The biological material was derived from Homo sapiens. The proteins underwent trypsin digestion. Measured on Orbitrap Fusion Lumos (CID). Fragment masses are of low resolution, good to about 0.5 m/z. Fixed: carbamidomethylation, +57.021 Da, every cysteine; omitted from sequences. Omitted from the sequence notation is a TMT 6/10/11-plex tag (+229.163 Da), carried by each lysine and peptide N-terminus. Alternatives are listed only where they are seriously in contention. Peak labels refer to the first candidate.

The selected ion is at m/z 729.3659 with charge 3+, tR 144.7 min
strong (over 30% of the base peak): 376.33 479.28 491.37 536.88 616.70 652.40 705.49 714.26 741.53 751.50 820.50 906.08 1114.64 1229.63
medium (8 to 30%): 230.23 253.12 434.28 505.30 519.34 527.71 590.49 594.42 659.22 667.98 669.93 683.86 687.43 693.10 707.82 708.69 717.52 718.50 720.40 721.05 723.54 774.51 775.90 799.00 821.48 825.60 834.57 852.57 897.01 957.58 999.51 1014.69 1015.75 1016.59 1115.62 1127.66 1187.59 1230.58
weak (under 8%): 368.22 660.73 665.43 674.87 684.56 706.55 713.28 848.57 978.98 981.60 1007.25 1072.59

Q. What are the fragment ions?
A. 820.50 -> y5; 906.08 -> b14++; 705.49 -> y4; 376.33 -> y1; 1229.63 -> b9; 1114.64 -> b8; 479.28 -> y6++ or y10+++; 536.88 -> y7++; 741.53 -> b11++; 491.37 -> y2; 652.40 -> b4; 751.50 -> b5; 683.86 -> b10++; 799.00 -> b12++; 852.57 -> b6; 590.49 -> y3; 834.57 -> b6-H2O; 667.98 -> y9++; 1230.58 -> b9 isotope; 594.42 -> y8++; 957.58 -> y6; 1115.62 -> b8 isotope; 505.30 -> b3; 687.43 -> y4-H2O; 897.01 -> b14-H2O++; 821.48 -> y5 isotope; 999.51 -> b7; 1187.59 -> y8; 434.28 -> b2; 848.57 -> b13++; 981.60 -> b7-H2O; 674.87 -> b10-H2O++; 706.55 -> y4 isotope; 1072.59 -> y7

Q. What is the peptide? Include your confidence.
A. GFAFVTFDDHDS(+27.99)VDK, 90%